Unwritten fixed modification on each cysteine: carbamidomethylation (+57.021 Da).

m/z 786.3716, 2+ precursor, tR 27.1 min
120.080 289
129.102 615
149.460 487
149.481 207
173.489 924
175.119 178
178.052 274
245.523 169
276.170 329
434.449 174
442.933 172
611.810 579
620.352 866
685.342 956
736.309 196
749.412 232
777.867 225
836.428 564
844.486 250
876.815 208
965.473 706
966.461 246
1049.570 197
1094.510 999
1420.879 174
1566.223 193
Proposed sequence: SDFKEESEPGYKR (99%)
PTMs: none | Elemental formula: C68H102N18O25 | Monoisotopic mass: 1570.7264 Da | Backbone bonds with an ion: 7 of 12 | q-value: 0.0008 | Taxon: Mus musculus
Fragment ions: 1094.510 y9+, 685.342 y11++, 620.352 y5+, 965.473 y8+, 611.810 y10++, 836.428 y7+, 276.170 int(FK), 120.080 imm F, 777.867 p-NH3++, 736.309 b6+, 175.119 y1+

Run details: Sample from Mus musculus. The peptides result from digestion with trypsin. Fragment spectra were generated by HCD and measured on Orbitrap Fusion Lumos.